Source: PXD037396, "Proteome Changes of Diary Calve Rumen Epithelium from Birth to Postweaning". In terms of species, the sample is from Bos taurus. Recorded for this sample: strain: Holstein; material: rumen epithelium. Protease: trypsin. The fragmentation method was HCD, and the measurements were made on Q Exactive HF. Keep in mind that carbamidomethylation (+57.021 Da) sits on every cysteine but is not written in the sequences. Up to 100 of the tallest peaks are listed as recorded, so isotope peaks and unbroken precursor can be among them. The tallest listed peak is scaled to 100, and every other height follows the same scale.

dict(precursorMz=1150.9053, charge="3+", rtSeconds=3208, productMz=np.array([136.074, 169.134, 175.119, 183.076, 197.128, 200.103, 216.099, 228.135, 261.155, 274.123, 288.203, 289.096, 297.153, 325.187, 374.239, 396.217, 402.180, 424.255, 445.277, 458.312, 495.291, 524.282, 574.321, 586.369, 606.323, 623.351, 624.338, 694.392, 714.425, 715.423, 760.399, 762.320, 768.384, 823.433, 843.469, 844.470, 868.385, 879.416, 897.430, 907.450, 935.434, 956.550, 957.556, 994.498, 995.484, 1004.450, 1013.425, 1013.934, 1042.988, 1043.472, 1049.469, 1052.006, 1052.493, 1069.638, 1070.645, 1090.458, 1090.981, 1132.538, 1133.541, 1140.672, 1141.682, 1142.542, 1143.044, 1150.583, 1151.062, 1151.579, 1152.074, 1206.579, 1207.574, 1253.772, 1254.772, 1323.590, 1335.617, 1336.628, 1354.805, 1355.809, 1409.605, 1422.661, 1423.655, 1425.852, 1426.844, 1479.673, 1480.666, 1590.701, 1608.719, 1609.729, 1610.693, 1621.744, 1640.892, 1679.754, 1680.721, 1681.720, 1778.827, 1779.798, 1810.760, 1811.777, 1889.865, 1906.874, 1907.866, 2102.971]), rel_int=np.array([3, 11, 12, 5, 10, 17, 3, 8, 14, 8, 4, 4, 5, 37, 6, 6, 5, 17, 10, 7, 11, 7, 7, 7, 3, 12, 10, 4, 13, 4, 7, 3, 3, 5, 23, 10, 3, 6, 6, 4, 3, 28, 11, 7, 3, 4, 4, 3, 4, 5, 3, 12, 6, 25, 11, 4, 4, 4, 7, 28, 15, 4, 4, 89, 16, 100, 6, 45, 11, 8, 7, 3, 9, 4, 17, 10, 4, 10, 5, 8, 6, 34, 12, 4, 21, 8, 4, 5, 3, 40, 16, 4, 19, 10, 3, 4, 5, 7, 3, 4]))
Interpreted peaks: 175.119: y1 +R; 288.203: y2 +I; 458.312: y4 +GL; 586.369: y5 +Q; 714.425: y6 +Q; 843.469: y7 +E; 956.550: y8 +L; 1069.638: y9 +L; 1140.672: y10 +A; 1253.772: y11 +L; 1354.805: y12 +T; 1425.852: y13 +A; 274.123: b2 +LC; 402.180: b3 +Q; 935.434: b8; 1323.590: b11 +ICD; 1610.693: b14 +GTE; 1810.760: b16 +AE; 1013.425: b18++ +NT; 1090.458: b20-H2O++; 1090.981: b20-NH3++; 907.450: a8; 715.423: y6 iso1; 844.470: y7 iso1; 957.556: y8 iso1; 1013.934: b18++ iso1; 1070.645: y9 iso1; 1141.682: y10 iso1; 1254.772: y11 iso1; 1355.809: y12 iso1; 1426.844: y13 iso1; 1811.777: b16 iso1
Proposed peptides:
1) LCQPEGIHICDGTEAENTATLALLEQQGLIR | very high, 99%
Molecular formula: C145H240N42O51S2; Calculated monoisotopic mass: 3449.6919 Da; Precursor mass error: +0.6 ppm; Intensity explained: 28%; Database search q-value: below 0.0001; From protein: Phosphoenolpyruvate carboxykinase [GTP], mitochondrial (PCK2, F1MDS3); Position in protein: 54-84; Organism: Bos taurus; Observed mass: 3449.694 Da; Order taken from the database: L1-C2, P4-H8, I9-D11, G12-E14, A15-E16, N17-T18, G28-L29